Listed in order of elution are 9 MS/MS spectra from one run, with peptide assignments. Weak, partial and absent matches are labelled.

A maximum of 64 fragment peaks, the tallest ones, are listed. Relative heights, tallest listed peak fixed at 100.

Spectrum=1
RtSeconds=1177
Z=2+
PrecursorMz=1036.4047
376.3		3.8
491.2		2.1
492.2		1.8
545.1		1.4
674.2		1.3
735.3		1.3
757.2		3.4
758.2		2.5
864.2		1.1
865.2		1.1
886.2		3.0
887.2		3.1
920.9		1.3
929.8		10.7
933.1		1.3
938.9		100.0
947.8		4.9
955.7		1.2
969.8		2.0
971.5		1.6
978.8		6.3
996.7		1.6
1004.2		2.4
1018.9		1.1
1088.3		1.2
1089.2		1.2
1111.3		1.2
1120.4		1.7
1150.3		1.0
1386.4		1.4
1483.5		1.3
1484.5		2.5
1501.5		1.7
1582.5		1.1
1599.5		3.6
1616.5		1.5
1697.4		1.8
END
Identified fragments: 376.3 (y_1) | 757.2 (b_5-H3PO4) | 886.2 (b_6-H3PO4) | 491.2 (y_2) | 735.3 (y_4) | 1483.5 (b_11-H3PO4)
Leading candidate: (+229.16)-EGEET(+79.97)EGS(+79.97)EEDDK(+229.16)
Match confidence: 90%

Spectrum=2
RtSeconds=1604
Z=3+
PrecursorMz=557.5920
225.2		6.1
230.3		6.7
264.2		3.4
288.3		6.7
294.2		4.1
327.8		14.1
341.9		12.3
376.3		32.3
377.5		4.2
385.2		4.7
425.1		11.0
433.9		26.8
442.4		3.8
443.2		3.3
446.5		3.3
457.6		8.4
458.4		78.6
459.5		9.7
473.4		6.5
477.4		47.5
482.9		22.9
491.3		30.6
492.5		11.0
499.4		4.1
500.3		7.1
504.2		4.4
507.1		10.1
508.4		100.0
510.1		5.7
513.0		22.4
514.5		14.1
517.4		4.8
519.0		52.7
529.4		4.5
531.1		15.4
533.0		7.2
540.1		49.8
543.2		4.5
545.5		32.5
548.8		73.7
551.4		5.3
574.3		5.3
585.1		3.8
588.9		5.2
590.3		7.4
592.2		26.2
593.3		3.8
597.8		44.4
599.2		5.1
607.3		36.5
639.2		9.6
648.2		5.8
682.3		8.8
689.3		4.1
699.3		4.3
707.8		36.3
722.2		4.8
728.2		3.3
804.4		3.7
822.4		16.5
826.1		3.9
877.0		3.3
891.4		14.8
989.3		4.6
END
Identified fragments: 458.4 (b_2) | 548.8 (b_8-H3PO4^2+) | 540.1 (b_7^2+) | 477.4 (y_2) | 597.8 (b_8^2+) | 607.3 (y_8^2+) | 707.8 (y_4) | 545.5 (b_3) | 376.3 (y_1) | 491.3 (b_7-H3PO4^2+) | 433.9 (b_6-H3PO4^2+) | 592.2 (y_3) | 482.9 (b_6^2+) | 822.4 (y_5) | 341.9 (b_4^2+) | 425.1 (b_5^2+) | 459.5 (b_2 isotope) | 682.3 (b_4) | 517.4 (a_3) | 377.5 (y_1 isotope) | 593.3 (y_3 isotope) | 446.5 (y_6-H3PO4^2+)
Leading candidate: (+229.16)-LDSHS(+79.97)DDDTK(+229.16)
Match confidence: 99%

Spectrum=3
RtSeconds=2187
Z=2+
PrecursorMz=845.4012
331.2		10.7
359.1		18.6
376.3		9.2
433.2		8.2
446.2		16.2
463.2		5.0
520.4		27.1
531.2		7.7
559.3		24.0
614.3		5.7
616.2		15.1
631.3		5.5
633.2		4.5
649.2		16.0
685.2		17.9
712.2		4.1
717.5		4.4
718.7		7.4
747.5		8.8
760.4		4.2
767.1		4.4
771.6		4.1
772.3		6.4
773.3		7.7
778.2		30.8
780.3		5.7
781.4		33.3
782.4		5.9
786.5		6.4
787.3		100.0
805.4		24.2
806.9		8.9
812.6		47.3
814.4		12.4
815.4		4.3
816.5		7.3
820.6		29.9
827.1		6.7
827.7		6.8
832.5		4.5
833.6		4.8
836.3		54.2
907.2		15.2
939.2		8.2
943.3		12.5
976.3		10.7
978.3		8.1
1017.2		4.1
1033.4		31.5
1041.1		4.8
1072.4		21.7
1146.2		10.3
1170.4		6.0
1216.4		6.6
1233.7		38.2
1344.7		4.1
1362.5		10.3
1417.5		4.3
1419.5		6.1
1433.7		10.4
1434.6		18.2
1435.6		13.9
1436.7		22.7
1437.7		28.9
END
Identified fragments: 836.3 (prec-H2O^2+) | 1233.7 (y_10-H3PO4) | 1033.4 (y_8-H3PO4) | 778.2 (y_5) | 520.4 (y_3) | 559.3 (b_3) | 1072.4 (b_8-H3PO4) | 359.1 (b_1) | 685.2 (b_5-H3PO4) | 446.2 (b_2) | 649.2 (y_4) | 907.2 (y_6) | 616.2 (b_4) | 943.3 (b_7-H3PO4) | 814.4 (b_6-H3PO4) | 976.3 (y_7-H3PO4) | 331.2 (a_1) | 376.3 (y_1) | 433.2 (y_2) | 531.2 (a_3) | 1216.4 (b_10-H3PO4) | 1170.4 (b_8) | 631.3 (y_4-H2O) | 1041.1 (b_7) | 815.4 (b_6-H3PO4 isotope) | 760.4 (y_5-H2O)
Leading candidate: (+229.16)-ESLGS(+79.97)EEESGK(+229.16)
Match confidence: 99%

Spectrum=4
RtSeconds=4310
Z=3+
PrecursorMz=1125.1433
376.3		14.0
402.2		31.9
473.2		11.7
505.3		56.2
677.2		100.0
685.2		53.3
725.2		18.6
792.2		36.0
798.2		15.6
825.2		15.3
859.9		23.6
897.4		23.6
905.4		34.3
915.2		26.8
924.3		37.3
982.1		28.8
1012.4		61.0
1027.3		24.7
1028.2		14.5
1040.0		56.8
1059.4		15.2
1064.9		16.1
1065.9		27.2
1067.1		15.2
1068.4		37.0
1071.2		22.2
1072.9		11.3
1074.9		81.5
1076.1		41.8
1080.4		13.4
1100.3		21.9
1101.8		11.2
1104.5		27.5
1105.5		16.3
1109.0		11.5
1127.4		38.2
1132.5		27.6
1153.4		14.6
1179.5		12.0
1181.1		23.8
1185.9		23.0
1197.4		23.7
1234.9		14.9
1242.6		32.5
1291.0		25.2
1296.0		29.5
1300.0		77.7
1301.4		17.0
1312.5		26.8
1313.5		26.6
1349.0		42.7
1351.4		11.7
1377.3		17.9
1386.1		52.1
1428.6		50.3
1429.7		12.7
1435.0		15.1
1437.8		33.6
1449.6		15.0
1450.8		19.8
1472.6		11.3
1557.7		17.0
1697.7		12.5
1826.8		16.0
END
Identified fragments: 677.2 (y_4) | 1074.9 (y_17-H3PO4^2+) | 1300.0 (b_22-H3PO4^2+) | 1012.4 (b_8) | 1040.0 (b_18-H3PO4^2+) | 505.3 (y_2) | 685.2 (b_5) | 1386.1 (b_24-H3PO4^2+) | 1428.6 (b_12) | 1349.0 (b_22^2+) | 1127.4 (b_9) | 924.3 (y_14-H3PO4^2+) | 1068.4 (y_7) | 792.2 (y_5) | 905.4 (y_6) | 1437.8 (y_24-H3PO4^2+) | 1242.6 (b_21-H3PO4^2+) | 402.2 (b_2) | 1296.0 (y_21-H3PO4^2+) | 982.1 (y_15-H3PO4^2+ or b_17-H3PO4^2+) | 1132.5 (y_18-H3PO4^2+) | 1104.5 (b_19-H3PO4^2+) | 1312.5 (y_9) | 1197.4 (y_8) | 897.4 (b_7) | 1185.9 (b_20-H3PO4^2+) | 1450.8 (b_25-H3PO4^2+ or y_23^2+) | 1377.3 (b_23^2+) | 1557.7 (b_13) | 798.2 (b_6) | 825.2 (y_12^2+) | 1435.0 (b_24^2+) | 1449.6 (y_10) | 1234.9 (b_20^2+) | 1153.4 (b_19^2+) | 1429.7 (b_12 isotope) | 1697.7 (b_15-H3PO4) | 1179.5 (y_8-H2O) | 473.2 (b_3)
Leading candidate: (+229.16)-GDAPDLVDDGEDES(+79.97)AEHDEYIDGDEK(+229.16)
Match confidence: 99%

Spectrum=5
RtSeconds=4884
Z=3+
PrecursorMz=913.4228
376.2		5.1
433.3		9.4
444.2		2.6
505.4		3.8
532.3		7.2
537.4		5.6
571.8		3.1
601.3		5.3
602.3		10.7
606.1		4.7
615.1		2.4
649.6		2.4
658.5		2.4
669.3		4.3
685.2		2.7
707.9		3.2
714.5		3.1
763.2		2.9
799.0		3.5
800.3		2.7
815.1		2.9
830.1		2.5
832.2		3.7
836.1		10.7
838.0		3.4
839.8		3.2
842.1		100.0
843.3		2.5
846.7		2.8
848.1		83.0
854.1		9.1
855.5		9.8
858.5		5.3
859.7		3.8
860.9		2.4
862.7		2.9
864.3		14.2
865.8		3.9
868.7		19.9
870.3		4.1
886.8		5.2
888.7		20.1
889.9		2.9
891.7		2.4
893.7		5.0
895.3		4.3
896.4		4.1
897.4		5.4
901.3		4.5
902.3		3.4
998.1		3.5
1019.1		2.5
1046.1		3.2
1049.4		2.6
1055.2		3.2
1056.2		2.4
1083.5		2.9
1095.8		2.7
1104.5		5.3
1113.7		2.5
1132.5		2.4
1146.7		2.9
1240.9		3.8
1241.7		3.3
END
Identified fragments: 433.3 (y_2) | 532.3 (y_3) | 1104.5 (b_19-H3PO4^2+) | 858.5 (b_6) | 376.2 (y_1) | 669.3 (y_4)
Leading candidate: (+229.16)-HTFSGVAS(+79.97)VESSS(+79.97)GEAFHVGK(+229.16)
Match confidence: 40%
Other contenders: (+229.16)-HTFSGVASVESS(+79.97)S(+79.97)GEAFHVGK(+229.16) 10%; (+229.16)-HTFSGVASVES(+79.97)SS(+79.97)GEAFHVGK(+229.16) 5%; (+229.16)-HTFSGVAS(+79.97)VES(+79.97)SSGEAFHVGK(+229.16) 5%
Localization is not certain.

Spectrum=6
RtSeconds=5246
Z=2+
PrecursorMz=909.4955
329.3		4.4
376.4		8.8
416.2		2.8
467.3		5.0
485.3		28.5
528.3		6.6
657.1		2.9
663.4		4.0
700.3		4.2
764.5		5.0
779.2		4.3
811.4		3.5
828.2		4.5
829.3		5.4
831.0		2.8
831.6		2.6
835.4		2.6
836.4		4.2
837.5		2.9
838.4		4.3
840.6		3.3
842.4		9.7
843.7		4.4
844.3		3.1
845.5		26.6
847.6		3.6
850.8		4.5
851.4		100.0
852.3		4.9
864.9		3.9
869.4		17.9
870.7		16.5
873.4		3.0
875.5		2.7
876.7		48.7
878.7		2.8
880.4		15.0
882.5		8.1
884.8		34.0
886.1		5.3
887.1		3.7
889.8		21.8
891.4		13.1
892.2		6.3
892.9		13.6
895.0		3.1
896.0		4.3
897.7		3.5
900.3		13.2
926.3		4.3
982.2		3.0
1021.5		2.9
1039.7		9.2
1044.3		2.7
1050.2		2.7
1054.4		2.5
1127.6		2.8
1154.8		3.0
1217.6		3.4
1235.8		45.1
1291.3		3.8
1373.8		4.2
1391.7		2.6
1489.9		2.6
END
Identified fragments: 1235.8 (y_10) | 485.3 (b_3-H3PO4) | 900.3 (prec-H2O^2+) | 1039.7 (y_8) | 376.4 (y_1) | 764.5 (y_5) | 329.3 (b_1) | 926.3 (b_6) | 1021.5 (y_8-H2O) | 1127.6 (a_9) | 416.2 (b_2) | 1489.9 (y_12) | 1391.7 (y_12-H3PO4) | 1054.4 (b_8)
Leading candidate: (+229.16)-VSS(+79.97)PVFGATSSIK(+229.16)
Match confidence: 98%

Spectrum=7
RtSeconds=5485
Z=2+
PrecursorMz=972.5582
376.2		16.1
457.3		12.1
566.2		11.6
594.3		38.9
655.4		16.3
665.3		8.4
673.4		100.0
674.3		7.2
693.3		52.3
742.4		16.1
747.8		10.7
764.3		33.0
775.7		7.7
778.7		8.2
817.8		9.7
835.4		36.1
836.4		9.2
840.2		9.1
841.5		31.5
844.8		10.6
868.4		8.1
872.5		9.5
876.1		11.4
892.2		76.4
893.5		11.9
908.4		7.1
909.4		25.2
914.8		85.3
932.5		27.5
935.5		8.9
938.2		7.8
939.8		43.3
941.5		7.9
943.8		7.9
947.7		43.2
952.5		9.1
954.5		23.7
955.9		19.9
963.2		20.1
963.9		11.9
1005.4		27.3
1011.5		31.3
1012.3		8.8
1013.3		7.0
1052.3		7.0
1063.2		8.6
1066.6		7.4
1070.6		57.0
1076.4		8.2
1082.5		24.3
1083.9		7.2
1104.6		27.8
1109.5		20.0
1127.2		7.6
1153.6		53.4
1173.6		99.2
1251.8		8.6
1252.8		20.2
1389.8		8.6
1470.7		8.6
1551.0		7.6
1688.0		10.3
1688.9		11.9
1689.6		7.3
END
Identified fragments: 673.4 (y_4) | 1173.6 (b_10-H3PO4) | 1153.6 (y_10-H3PO4) | 693.3 (b_4) | 594.3 (b_3) | 835.4 (b_6) | 764.3 (b_5) | 841.5 (y_6-H3PO4) | 1011.5 (y_8-H3PO4) | 1104.6 (b_9) | 1005.4 (b_8) | 1082.5 (y_9-H3PO4) | 954.5 (y_7-H3PO4) | 1252.8 (y_11-H3PO4) | 1109.5 (y_8) | 655.4 (y_4-H2O) | 376.2 (y_1) | 742.4 (y_5-H3PO4) | 457.3 (b_2) | 566.2 (a_3) | 836.4 (b_6 isotope) | 1012.3 (y_8-H3PO4 isotope) | 1470.7 (y_12-NH3 or b_13-H3PO4) | 1389.8 (y_12-H3PO4) | 665.3 (a_4) | 674.3 (y_4 isotope)
Leading candidate: (+229.16)-LNHVAAGLVS(+79.97)PSLK(+229.16)
Match confidence: 98%

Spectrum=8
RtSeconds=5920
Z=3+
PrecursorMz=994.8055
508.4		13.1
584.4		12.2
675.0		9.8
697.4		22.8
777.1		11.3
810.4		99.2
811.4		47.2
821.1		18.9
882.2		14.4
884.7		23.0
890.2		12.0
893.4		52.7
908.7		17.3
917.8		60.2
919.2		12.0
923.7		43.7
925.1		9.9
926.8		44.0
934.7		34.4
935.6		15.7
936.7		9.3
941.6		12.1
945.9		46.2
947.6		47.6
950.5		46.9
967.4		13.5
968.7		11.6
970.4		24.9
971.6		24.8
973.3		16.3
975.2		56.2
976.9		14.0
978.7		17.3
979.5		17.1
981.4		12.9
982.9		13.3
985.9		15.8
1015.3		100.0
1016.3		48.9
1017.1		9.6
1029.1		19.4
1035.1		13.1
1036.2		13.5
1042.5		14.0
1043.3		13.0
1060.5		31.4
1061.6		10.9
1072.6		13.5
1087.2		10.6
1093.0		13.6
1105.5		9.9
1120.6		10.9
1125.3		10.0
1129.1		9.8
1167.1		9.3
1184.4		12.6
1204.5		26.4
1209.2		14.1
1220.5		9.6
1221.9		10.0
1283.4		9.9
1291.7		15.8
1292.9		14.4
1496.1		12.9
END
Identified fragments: 1015.3 (y_9) | 810.4 (b_6) | 917.8 (y_17^2+) | 1016.3 (y_9 isotope) | 811.4 (b_6 isotope) | 945.9 (y_18^2+) | 697.4 (b_5) | 821.1 (y_7) | 1291.7 (b_13) | 882.2 (y_16^2+) | 1292.9 (b_13 isotope) | 1072.6 (b_21-H2O^2+) | 508.4 (y_9^2+) | 584.4 (b_4) | 777.1 (b_16^2+) | 1087.2 (y_22^2+) | 1283.4 (y_11) | 675.0 (b_14^2+)
Leading candidate: (+229.16)-TPGVLLPGAGGAAGFGM(+15.99)TS(+79.97)PPPPTS(+79.97)PSR
Match confidence: 50%
Other contenders: (+229.16)-TPGVLLPGAGGAAGFGM(+15.99)TS(+79.97)PPPPTSPS(+79.97)R 15%; (+229.16)-TPGVLLPGAGGAAGFGM(+15.99)T(+79.97)SPPPPTS(+79.97)PSR 10%; (+229.16)-TPGVLLPGAGGAAGFGM(+15.99)TS(+79.97)PPPPT(+79.97)SPSR 5%
Localization is not certain.

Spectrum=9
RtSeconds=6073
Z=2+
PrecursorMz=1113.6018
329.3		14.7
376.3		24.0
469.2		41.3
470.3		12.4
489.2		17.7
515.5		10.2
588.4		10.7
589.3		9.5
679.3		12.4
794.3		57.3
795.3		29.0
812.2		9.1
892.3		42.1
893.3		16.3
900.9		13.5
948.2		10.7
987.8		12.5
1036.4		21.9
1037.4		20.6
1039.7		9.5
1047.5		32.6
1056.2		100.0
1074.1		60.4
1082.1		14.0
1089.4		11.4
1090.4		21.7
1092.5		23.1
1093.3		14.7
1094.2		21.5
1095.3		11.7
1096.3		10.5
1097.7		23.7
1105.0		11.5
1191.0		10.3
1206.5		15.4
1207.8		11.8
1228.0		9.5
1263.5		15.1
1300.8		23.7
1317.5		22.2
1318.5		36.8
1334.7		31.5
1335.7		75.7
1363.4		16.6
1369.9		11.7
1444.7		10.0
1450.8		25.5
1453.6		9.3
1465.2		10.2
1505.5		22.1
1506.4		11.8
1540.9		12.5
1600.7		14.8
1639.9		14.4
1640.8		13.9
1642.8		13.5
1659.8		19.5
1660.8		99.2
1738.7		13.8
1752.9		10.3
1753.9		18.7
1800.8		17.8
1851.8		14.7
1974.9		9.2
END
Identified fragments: 794.3 (b_6-H3PO4) | 892.3 (b_6) | 469.2 (b_3-H3PO4) | 1334.7 (y_10) | 795.3 (b_6-H3PO4 isotope) | 376.3 (y_1) | 1092.5 (y_8) | 1036.4 (b_8-H3PO4) | 1659.8 (y_13) | 489.2 (y_2) | 893.3 (b_6 isotope) | 1206.5 (y_9) | 329.3 (b_1) | 1093.3 (y_8 isotope) | 1639.9 (b_14-H3PO4) | 1640.8 (b_14-H3PO4 isotope) | 1642.8 (y_13-NH3) | 1540.9 (b_13-H3PO4) | 470.3 (b_3-H3PO4 isotope) | 679.3 (b_5-H3PO4) | 588.4 (y_3) | 1752.9 (b_15-H3PO4)
Leading candidate: (+229.16)-VAS(+79.97)PLDQNGSFNVVIK(+229.16)
Match confidence: 99%

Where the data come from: The material is from Homo sapiens. Digested with trypsin. MS instrument: Orbitrap Fusion Lumos | fragmentation: CID. Fragments were measured at unit resolution, so match them within 0.5 m/z.